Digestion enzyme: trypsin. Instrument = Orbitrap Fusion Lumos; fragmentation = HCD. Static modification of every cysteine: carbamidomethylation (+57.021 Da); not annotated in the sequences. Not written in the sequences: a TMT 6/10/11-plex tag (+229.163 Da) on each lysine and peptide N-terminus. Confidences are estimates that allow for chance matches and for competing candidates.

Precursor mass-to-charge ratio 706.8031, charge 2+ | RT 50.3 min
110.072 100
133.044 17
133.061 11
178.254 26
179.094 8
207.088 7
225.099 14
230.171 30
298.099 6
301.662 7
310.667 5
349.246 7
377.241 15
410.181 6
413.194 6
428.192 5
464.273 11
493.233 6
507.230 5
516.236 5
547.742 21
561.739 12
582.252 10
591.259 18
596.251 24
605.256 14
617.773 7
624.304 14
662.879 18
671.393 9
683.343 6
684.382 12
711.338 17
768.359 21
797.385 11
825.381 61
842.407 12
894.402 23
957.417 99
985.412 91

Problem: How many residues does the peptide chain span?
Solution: 11 residues.

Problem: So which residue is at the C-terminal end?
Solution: Asparagine (N)

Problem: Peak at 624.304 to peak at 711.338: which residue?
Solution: Observed difference: 87.034. Matching residue: serine (S). Residue mass: 87.032.

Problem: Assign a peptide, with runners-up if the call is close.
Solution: FSCSGGCHSAN (high)

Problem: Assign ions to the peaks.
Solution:
133.06 y1 +N
428.19 y4 +HSA
377.24 b1 +F
464.27 b2 +S
624.30 b3 +C
711.34 b4 +S
768.36 b5 +G
825.38 b6 +G
985.41 b7 +C
561.74 b8(2+) +H
605.26 b9(2+) +S
410.18 y4-18
596.25 b9-18(2+)
349.25 a1
683.34 a4
797.39 a6
957.42 a7
207.09 internal HS-18
225.10 internal HS
298.10 internal CH
110.07 imm(H)
133.04 imm(C(cam))
230.17 intact tag

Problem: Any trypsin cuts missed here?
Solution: No, none.